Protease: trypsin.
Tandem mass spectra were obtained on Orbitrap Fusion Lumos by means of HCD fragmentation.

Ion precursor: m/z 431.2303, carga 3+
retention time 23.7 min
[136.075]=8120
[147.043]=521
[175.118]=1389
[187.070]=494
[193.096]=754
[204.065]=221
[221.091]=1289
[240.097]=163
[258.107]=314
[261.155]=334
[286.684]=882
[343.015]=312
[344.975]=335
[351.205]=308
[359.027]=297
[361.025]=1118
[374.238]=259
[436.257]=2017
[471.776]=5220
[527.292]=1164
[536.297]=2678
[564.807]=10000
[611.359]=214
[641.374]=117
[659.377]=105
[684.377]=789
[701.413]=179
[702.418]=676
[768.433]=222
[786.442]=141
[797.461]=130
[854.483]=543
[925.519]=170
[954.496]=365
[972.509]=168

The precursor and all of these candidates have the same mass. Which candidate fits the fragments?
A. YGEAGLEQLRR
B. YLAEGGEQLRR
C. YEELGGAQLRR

A - YGEAGLEQLRR. Number of matched b and y ions: 8 for A, 5 for B and 3 for C.

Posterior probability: 99%
Interpreted peaks:
  175.118 y1
  286.684 y4++
  351.205 y5++
  436.257 y7++
  471.776 y8++
  536.297 y9++
  564.807 y10++
  221.091 b2
  684.377 y5-NH3
  797.461 y6-NH3
  854.483 y7-NH3
  925.519 y8-NH3
  527.292 y9-H2O++
  193.096 a2
  187.070 int. GE
  240.097 int. EQ-H2O
  258.107 int. EQ
  136.075 Y immonium